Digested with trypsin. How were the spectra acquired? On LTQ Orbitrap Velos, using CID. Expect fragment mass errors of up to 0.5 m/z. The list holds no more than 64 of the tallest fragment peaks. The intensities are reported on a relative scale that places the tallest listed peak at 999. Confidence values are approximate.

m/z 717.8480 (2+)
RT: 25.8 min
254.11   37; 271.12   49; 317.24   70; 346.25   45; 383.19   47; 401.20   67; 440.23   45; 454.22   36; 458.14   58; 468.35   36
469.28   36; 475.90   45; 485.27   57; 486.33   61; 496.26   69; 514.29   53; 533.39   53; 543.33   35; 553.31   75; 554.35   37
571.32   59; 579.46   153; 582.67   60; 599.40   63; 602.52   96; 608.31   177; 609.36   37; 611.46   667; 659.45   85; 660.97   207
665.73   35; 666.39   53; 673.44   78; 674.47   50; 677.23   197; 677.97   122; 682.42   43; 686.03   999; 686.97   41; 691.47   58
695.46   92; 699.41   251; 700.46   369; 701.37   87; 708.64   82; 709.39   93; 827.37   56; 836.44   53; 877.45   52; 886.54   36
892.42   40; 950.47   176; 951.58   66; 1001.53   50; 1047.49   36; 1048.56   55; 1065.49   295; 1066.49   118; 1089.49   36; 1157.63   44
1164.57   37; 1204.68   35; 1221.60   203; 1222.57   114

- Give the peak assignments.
  346.25: y3 +KAK
608.31: y5 +M(ox)D
836.44: y7 +ID
950.47: y8 +N
475.90: y8++
1065.49: y9 +D
533.39: y9++
1164.57: y10 +V
1221.60: y11 +G
611.46: y11++
660.97: y12++ +V
271.12: b3 +NVG
485.27: b5 +VD
599.40: b6 +N
827.37: b8 +ID
1089.49: b10 +M(ox)D
1047.49: y9-H2O
1048.56: y9-NH3
602.52: y11-H2O++
254.11: b3-NH3
468.35: b5-NH3
695.46: b7-NH3
571.32: a6
708.64: prec-H2O++
609.36: y5 M+1
951.58: y8 M+1
1066.49: y9 M+1
1222.57: y11 M+1

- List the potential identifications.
  NVGVDNIDM(ox)DKAK (99%)

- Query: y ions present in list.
  y3, y5, y7, y8, y9, y10, y11 and y12.